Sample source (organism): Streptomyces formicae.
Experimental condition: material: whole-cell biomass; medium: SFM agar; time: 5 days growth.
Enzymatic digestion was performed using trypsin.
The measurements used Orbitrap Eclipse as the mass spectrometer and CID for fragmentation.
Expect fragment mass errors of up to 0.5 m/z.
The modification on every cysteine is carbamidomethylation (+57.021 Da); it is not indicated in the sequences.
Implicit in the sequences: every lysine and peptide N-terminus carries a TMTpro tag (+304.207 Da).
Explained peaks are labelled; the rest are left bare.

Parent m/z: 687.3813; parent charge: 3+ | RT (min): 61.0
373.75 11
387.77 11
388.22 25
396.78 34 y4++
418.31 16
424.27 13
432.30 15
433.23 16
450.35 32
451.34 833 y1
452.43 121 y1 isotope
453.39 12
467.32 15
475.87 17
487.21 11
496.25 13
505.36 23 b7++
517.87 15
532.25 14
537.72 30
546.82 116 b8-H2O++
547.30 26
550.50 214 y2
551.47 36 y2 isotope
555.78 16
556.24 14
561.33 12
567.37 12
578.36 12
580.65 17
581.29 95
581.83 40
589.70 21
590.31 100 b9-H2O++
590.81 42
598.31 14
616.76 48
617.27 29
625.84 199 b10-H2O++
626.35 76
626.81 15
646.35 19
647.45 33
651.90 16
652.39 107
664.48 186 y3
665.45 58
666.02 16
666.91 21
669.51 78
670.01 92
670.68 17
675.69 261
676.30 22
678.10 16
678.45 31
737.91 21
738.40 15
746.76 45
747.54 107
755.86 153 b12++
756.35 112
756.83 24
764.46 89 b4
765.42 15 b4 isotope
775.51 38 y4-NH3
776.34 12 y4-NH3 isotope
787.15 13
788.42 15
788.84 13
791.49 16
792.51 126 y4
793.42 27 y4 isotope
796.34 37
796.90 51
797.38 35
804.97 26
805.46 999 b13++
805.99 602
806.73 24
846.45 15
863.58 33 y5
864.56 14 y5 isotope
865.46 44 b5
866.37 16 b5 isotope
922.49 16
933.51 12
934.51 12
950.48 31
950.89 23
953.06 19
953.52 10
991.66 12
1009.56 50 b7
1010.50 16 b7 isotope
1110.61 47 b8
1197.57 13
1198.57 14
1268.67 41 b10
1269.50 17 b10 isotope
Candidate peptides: {"LCSVTGSTSAQNVK": "99%"}
Error: -0.4 ppm
Share of listed intensity explained: 56%
Backbone bonds with an ion: 9 of 13
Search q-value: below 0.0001
Observed mass: 2059.122 Da